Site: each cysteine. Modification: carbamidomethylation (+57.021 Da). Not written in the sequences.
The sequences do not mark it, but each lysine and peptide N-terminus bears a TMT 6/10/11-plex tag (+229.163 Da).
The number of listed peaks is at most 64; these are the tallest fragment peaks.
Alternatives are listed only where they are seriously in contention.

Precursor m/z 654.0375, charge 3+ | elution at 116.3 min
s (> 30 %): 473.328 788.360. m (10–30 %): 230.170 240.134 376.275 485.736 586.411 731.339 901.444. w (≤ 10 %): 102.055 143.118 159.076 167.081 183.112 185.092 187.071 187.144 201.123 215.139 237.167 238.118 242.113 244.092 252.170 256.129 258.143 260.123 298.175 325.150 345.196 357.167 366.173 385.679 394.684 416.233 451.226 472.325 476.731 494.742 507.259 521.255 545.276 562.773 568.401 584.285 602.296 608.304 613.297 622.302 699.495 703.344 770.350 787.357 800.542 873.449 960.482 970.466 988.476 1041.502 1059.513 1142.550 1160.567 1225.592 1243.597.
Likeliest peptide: DAEGEGLSATTLLPK
Chance of being right: 99%
Lower-ranked matches: n/a
Modifications: only the fixed ones
Precursor mass error: -1.2 ppm
Intensity explained: 80%
Bonds covered: 14 of 14
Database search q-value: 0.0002
Protein match: Prenylated Rab acceptor protein 1 (Rabac1, Q9Z0S9)
Residues: 10-24
Organism: Mus musculus
Neutral mass: 1959.091 Da
Annotation: {"376.275": "y1", "473.328": "y2", "237.167": "y2^2", "586.411": "y3", "699.495": "y4", "800.542": "y5", "345.196": "b1", "416.233": "b2", "545.276": "b3", "602.296": "b4", "731.339": "b5", "788.360": "b6", "901.444": "b7", "988.476": "b8", "1059.513": "b9", "1160.567": "b10", "568.401": "y3-H2O", "584.285": "b4-H2O", "770.350": "b6-H2O", "970.466": "b8-H2O", "1041.502": "b9-H2O", "1142.550": "b10-H2O", "1243.597": "b11-H2O", "703.344": "a5", "873.449": "a7", "960.482": "a8", "159.076": "internal SA", "183.112": "internal LS-H2O", "187.071": "internal EG", "187.144": "internal TL-CO", "201.123": "internal LS", "215.139": "internal TL", "240.134": "internal GLS-H2O", "242.113": "internal SAT-H2O", "244.092": "internal GEG", "258.143": "internal GLS", "260.123": "internal SAT", "102.055": "E immonium", "230.170": "intact tag"}

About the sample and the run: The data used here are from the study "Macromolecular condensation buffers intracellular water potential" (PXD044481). The sample originates from Mus musculus. Recorded for this sample: material: primary lung fibroblasts; tmt channels: control, hypoosmotic, hyperosmotic, low temperature, high temperature (duplicates) mixed in one run. Enzyme used for proteolysis: trypsin. Recorded with HCD fragmentation (instrument: Q Exactive).